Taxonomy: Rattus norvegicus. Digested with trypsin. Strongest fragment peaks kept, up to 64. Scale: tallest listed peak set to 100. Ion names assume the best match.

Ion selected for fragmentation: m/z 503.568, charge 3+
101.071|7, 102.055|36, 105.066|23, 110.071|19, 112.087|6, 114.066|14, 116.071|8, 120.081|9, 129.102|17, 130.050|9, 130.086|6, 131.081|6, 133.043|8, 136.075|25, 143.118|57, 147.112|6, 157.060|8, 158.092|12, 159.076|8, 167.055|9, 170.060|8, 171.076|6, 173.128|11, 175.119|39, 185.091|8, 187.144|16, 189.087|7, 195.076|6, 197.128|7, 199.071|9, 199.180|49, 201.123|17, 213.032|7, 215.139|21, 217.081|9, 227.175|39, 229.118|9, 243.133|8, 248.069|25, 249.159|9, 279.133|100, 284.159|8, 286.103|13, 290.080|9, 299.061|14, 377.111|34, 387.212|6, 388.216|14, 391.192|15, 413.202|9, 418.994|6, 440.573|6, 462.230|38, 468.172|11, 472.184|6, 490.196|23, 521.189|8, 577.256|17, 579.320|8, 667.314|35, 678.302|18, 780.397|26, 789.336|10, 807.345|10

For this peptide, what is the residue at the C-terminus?
R, arginine.

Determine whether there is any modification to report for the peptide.
Yes. Modification entry: carbamidomethylation on C2.

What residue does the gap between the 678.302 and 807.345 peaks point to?
Gap 129.043: glutamate (E), residue mass 129.043.

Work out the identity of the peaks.
175.12 is y_1 | 462.23 is y_4 | 102.06 is Imm-E | 377.11 is b_3 | 248.07 is b_2 | 490.20 is b_4 | 678.30 is y_6 | 577.26 is y_5 | 391.19 is y_3 | 158.09 is y_1-NH3 | 789.34 is y_7-H2O | 807.35 is y_7 | 133.04 is Imm-C(cam) | 112.09 is Imm-R-NH3 | 472.18 is b_4-H2O

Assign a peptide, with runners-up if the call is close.
- SC(+57.02)EILVETDASER | confident, 99%

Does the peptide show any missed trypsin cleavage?
No site was missed.

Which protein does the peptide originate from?
Cd300 molecule-like family member E (Cd300le, F1M9Z5), residues 61 to 73.